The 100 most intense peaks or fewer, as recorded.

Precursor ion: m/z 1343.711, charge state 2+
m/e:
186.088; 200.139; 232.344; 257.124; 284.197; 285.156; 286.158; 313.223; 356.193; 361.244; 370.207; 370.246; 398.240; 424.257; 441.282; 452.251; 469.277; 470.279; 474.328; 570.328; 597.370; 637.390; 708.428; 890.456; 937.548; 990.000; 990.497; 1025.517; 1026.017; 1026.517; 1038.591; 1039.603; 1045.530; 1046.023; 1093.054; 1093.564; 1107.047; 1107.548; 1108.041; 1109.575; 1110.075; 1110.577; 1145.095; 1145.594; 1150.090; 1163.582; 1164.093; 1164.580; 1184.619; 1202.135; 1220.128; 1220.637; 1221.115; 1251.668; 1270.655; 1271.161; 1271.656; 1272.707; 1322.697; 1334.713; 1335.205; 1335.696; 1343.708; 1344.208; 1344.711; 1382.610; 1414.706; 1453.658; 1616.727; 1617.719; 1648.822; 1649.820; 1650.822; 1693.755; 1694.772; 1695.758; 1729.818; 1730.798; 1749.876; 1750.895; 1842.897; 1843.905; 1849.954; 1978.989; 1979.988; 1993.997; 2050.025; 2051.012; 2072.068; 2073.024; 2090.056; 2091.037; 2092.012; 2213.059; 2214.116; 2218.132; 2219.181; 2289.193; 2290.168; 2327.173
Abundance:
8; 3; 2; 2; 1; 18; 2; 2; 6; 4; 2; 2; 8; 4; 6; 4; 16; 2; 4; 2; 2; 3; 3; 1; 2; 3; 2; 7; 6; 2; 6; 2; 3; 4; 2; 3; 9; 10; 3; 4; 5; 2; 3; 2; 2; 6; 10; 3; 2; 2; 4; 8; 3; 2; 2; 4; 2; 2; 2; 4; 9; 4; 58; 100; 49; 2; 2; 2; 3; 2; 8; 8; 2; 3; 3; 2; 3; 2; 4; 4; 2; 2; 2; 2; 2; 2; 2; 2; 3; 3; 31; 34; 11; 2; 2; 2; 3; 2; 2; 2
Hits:
* GQVLAKPGSVTPHTEFEAEAYILTK, 99%
Modifications: none
Chemical formula: C122H192N30O38
Protein match: Elongation factor Tu (tuf1, A1B002)
Residues: 287-311
Taxon: Paracoccus denitrificans
Order not fixed by the main ion series: G1-Q2, P7-V10, P12-H13, T14-E15, F16-A18
What each peak is: 186.088 -> b_2, 200.139 -> int(AK), 284.197 -> int(VLA), 285.156 -> b_3, 286.158 -> b_3 isotope, 313.223 -> int(LAK), 361.244 -> y_3, 370.207 -> int(KPGS), 370.246 -> a_4, 398.240 -> b_4, 441.282 -> a_5, 452.251 -> b_5-17, 469.277 -> b_5, 470.279 -> b_5 isotope, 474.328 -> y_4, 597.370 -> b_6, 637.390 -> y_5, 708.428 -> y_6, 937.548 -> b_10, 990.000 -> b_19^2, 990.497 -> b_19^2 isotope, 1025.517 -> b_20^2, 1026.017 -> b_20^2 isotope, 1026.517 -> b_20^2 2nd isotope, 1038.591 -> b_11, 1039.603 -> b_11 isotope, 1045.530 -> y_19^2, 1046.023 -> y_19^2 isotope, 1107.047 -> b_21^2, 1107.548 -> b_21^2 isotope, 1108.041 -> b_21^2 2nd isotope, 1109.575 -> y_20^2, 1110.075 -> y_20^2 isotope, 1110.577 -> y_20^2 2nd isotope, 1145.095 -> y_21^2, 1145.594 -> y_21^2 isotope, 1163.582 -> b_22^2, 1164.093 -> b_22^2 isotope, 1184.619 -> y_10, 1220.128 -> b_23^2, 1220.637 -> b_23^2 isotope, 1270.655 -> b_24^2, 1271.161 -> b_24^2 isotope, 1271.656 -> b_24^2 2nd isotope, 1272.707 -> b_13, 1334.713 -> parent-18^2, 1335.205 -> parent-17^2, 1335.696 -> parent-17^2 isotope, 1343.708 -> parent^2, 1344.208 -> parent^2 isotope, 1344.711 -> parent^2 2nd isotope, 1414.706 -> y_12, 1648.822 -> y_14, 1649.820 -> y_14 isotope, 1650.822 -> y_14 2nd isotope, 1749.876 -> y_15, 1849.954 -> b_18, 1978.989 -> b_19, 1979.988 -> b_19 isotope, 2050.025 -> b_20, 2051.012 -> b_20 isotope, 2072.068 -> y_19-18, 2073.024 -> y_19-17, 2090.056 -> y_19, 2213.059 -> b_21, 2218.132 -> y_20, 2289.193 -> y_21

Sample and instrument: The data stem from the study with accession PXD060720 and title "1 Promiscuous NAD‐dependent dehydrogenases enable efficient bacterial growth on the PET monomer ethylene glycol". Material from Paracoccus denitrificans SD1 was analysed. Recorded for this sample: material: cells. The protease used was trypsin. The peptide ions were fragmented by HCD; the mass spectrometer was Orbitrap Exploris 480.